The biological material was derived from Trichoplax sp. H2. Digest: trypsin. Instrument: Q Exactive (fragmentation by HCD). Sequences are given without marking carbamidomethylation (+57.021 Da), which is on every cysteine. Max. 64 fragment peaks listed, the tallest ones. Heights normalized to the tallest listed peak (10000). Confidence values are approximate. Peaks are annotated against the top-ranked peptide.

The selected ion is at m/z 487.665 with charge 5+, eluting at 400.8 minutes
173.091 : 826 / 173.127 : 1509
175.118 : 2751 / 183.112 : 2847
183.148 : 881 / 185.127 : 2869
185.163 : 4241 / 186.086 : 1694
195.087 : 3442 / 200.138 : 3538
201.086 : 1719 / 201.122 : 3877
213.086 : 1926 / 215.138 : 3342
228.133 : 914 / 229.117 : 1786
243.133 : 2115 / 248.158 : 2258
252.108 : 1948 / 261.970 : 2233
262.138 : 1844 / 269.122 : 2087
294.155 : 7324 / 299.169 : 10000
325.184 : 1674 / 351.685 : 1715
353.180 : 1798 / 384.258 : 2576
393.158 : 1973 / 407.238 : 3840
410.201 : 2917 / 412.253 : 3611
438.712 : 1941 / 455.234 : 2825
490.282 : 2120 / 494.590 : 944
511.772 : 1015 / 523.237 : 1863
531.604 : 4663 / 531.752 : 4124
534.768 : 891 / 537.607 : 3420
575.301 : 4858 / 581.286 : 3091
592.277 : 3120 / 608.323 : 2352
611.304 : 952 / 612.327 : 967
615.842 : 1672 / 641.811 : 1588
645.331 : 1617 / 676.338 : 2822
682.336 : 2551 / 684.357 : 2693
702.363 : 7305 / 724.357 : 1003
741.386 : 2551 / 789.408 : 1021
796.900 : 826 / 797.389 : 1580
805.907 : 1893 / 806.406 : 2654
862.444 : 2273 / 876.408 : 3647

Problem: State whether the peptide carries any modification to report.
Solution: Negative.

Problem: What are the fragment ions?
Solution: 248.16 = y2 +TK, 490.28 = y4 +EL, 702.36 = y6 +PD, 351.69 = y6 2+, 615.84 = y12 2+, 684.36 = y13 2+ +H, 741.39 = y14 2+ +N, 494.59 = y14 3+, 805.91 = y15 2+ +E, 537.61 = y15 3+, 862.44 = y16 2+ +I, 575.30 = y16 3+, 608.32 = y17 3+ +V, 185.13 = b2 +LA, 299.17 = b3 +N, 412.25 = b4 +L, 612.33 = b6 +AE, 294.16 = y5-H2O 2+, 796.90 = y15-H2O 2+, 797.39 = y15-NH3 2+, 384.26 = a4, 252.11 = int. HGG, 806.41 = y15 2+ M+1

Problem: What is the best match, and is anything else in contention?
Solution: LANLAEVIENHGGTGKKPDELTK - 0.99